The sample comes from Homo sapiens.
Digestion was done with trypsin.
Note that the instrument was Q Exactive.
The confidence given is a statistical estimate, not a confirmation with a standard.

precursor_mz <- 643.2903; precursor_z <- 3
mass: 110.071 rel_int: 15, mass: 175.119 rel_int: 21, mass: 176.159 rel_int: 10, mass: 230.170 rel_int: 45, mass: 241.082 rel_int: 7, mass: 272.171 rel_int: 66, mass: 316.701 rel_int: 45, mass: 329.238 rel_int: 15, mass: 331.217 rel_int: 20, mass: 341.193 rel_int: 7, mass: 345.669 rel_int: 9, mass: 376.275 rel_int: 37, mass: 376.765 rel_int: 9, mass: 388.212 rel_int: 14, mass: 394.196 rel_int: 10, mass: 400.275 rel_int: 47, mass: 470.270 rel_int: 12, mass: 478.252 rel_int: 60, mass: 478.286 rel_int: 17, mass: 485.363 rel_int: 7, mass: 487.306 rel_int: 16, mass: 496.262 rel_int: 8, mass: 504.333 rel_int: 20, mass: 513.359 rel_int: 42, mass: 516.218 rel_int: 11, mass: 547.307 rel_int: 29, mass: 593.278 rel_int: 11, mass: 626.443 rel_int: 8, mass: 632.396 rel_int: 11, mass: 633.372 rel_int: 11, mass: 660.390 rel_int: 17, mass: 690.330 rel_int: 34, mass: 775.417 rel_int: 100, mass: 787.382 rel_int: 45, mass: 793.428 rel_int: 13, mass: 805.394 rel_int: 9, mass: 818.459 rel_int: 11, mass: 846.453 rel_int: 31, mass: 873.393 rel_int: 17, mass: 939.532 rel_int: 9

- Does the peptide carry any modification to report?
  The answer is yes: a TMT 6/10/11-plex tag on the N-terminus, phosphorylation on S3 and phosphorylation on S12.

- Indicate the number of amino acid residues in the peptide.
  It has 14 residues.

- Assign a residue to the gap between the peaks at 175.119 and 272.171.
  The separation is 97.052, consistent with proline (P) at residue mass 97.053.

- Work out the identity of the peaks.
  {"b5-H3PO4": 775.417, "y2": 272.171, "y4-H3PO4": 478.252, "y7-H3PO4": 787.382, "tag ion": 230.170, "y6-H3PO4": 690.330, "b6-H3PO4": 846.453, "b3-H3PO4": 547.307, "y1": 175.119, "b1": 331.217, "b4-H3PO4": 660.390, "b2": 478.286, "b5": 873.393, "H immonium": 110.071, "y5-H3PO4": 593.278, "y7-H3PO4(2+)": 394.196, "y6-H3PO4(2+)": 345.669, "y3-H3PO4": 341.193}

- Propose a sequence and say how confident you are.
  [TMT6plex]-TFS[Phospho]LDAVPPDHS[Phospho]PR
P(correct): 99%
Other possibilities: none close

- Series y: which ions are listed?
  y1 and y2.